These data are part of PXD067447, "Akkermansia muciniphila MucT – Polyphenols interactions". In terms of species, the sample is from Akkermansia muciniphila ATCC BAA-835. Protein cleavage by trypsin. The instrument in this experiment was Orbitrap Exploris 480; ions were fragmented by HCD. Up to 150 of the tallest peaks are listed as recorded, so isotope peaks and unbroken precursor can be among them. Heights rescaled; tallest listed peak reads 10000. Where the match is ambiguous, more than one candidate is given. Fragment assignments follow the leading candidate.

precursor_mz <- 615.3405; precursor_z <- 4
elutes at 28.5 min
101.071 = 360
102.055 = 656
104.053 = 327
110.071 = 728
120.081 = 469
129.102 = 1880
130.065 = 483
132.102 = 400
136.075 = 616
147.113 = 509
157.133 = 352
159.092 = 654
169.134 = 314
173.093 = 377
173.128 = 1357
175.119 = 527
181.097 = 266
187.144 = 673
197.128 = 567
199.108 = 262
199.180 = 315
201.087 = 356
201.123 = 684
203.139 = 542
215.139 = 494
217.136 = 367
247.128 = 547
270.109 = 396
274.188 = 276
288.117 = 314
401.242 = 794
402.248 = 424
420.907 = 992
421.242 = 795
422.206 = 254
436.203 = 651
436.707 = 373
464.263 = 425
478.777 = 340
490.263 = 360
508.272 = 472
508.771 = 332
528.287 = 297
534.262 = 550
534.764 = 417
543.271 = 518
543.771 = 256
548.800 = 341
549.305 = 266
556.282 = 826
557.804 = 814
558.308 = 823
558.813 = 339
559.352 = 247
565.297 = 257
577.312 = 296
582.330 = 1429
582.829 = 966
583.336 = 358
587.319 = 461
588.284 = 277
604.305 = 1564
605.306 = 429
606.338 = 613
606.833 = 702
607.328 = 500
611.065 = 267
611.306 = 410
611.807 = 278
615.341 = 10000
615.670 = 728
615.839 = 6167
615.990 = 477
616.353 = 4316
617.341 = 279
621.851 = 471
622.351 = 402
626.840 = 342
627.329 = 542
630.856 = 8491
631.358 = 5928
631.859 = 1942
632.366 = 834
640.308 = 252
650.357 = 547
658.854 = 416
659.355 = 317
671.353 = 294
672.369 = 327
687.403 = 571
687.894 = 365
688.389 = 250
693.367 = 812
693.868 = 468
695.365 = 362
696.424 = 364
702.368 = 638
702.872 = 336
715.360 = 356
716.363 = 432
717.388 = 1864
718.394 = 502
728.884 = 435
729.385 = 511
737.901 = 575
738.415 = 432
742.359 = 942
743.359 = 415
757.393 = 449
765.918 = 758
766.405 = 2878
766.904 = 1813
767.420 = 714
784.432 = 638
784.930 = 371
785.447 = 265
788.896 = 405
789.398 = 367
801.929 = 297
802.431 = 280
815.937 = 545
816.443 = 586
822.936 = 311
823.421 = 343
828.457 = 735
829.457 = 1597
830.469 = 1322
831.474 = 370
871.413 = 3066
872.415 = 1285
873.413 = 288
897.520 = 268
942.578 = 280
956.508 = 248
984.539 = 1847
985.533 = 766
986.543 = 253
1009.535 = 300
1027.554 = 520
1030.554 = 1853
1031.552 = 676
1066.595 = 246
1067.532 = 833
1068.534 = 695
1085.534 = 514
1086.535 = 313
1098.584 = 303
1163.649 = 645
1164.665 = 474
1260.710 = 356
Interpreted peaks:
y1 +K	147.11
y5	559.35
y6 +H	696.42
y10	1066.60
y11 +P	1163.65
y11++	582.33
y12 +P	1260.71
y12++	630.86
y12+++	420.91
y13++ +L	687.40
b5	556.28
b6 +W	742.36
b7 +E	871.41
b7++	436.20
b9 +IT	1085.53
b9++	543.27
y1-H2O	129.10
y12-H2O++	621.85
y15-H2O++	785.45
b9-H2O	1067.53
b9-H2O++	534.26
a5	528.29
internal-PPDALA	565.30
internal-PDALAH	605.31
Imm-Q	101.07
Imm-E	102.06
Imm-H	110.07
Imm-W	159.09
y12+++ M+1	421.24
b7++ M+1	436.71
b9-H2O++ M+1	534.76
b9++ M+1	543.77
y11++ M+1	582.83
y11++ M+2	583.34
y12-H2O++ M+1	622.35
y12++ M+1	631.36
y12++ M+2	631.86
y12++ M+3	632.37
b6 M+1	743.36
b7 M+1	872.42
b7 M+2	873.41
b9-H2O M+1	1068.53
b9 M+1	1086.54
Rank 1: NERGVWEITLPPDALAHGQKVK
Confidence in the match: very likely, 90%
Alternative assignments: -
PTMs: none | Calculated mass: 2457.3128 Da | Precursor mass error: +8.1 ppm | Intensity explained: 35% | Bonds covered: 10 of 21 | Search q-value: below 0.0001 | Protein match: 1,4-alpha-glucan branching enzyme (Amuc_1751, B2UML3) | Protein's organism: Akkermansia muciniphila | Neutral mass: 2457.333 Da | Residues whose order the peaks leave open: N1-V5, I8-T9, D13-A16, G18-V21
Probably mixed in: AAAHLPRVDAIGGSSAGVIINSEVR (4+), giving y1 175.12, y2 274.19, b5 464.26, y4 490.26, y5 604.31, y6 717.39, y7 830.47